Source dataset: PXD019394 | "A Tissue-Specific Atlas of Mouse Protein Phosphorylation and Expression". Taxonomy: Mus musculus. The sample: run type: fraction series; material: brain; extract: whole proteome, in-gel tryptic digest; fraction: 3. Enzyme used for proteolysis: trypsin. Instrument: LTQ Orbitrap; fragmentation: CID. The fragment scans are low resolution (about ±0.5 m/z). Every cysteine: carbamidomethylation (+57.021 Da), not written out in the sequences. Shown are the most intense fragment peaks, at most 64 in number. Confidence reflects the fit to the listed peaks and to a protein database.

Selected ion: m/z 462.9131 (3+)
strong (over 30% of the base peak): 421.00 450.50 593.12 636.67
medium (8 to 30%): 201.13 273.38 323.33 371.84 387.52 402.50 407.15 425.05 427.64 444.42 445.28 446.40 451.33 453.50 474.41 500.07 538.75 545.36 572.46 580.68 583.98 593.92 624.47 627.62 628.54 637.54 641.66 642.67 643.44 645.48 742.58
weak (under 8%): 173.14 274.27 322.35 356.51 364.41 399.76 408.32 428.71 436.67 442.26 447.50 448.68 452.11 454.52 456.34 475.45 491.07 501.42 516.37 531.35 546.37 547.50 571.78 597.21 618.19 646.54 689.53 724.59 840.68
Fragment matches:
b6++ 322.35
y5++ 323.33
b3 356.51
b7++ 371.84
y3 402.50
y9++ 516.37
y4 531.35
b5 572.46
y11-H2O++ or y5-NH3 628.54
b6 643.44
y5 645.48
y5 iso1 646.54
b7 742.58
First choice: LLESEAVNENLR
Reliability: almost certain
Modified residues: none
Elemental formula: C58H99N17O22
Calculated monoisotopic mass: 1385.7151 Da
Precursor error: +1.7 ppm
Cleavages seen: 6 of 11
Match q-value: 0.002
Source protein: Kinesin-like protein KIF21A (Kif21a, Q9QXL2)
Location: 493-504
Measured neutral mass: 1385.717 Da
Residues the ladder does not order: L1-E3, S4-E5, N10-R12